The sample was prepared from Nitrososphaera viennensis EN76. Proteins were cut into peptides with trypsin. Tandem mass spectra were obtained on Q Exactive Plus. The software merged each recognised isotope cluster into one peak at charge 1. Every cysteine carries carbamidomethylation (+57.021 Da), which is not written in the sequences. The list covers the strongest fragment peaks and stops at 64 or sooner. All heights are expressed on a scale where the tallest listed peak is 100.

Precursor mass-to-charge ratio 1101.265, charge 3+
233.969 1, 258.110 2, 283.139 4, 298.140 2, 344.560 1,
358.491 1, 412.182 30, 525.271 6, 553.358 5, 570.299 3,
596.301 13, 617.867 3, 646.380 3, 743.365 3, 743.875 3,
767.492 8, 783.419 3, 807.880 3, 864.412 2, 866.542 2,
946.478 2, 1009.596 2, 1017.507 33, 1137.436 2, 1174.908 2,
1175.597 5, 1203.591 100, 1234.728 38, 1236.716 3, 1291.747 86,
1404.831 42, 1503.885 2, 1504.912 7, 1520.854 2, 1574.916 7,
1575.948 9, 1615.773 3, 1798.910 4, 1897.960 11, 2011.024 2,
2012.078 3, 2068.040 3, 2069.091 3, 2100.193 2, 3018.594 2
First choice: NLRADVNYAWPNAEIAVLGPEAAVTIIHRK, 0.99
Theoretical neutral mass: 3300.7731 Da; Matched intensity: 90%; Bonds covered: 15 of 29; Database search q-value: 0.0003; Protein: Acetyl-CoA/ propionyl-CoA carboxylase, carboxyltransferase subunit (accB, A0A060HG54); Protein positions: 413-442; Species: Nitrososphaera viennensis; Precursor neutral mass: 3300.773 Da
Labelled peaks:
m/z 553.358: y4
m/z 767.492: y6
m/z 866.542: y7
m/z 1234.728: y11
m/z 617.867: y11++
m/z 1291.747: y12
m/z 646.380: y12++
m/z 1404.831: y13
m/z 1503.885: y14
m/z 1574.916: y15
m/z 570.299: b5
m/z 783.419: b7
m/z 946.478: b8
m/z 1017.507: b9
m/z 1203.591: b10
m/z 743.365: b13++
m/z 807.880: b14++
m/z 864.412: b15++
m/z 1798.910: b16
m/z 1897.960: b17
m/z 2011.024: b18
m/z 2068.040: b19
m/z 1175.597: a10
m/z 283.139: internal-PNA
m/z 298.140: internal-PEA
m/z 412.182: internal-PNAE
m/z 525.271: internal-PNAEI
m/z 596.301: internal-PNAEIA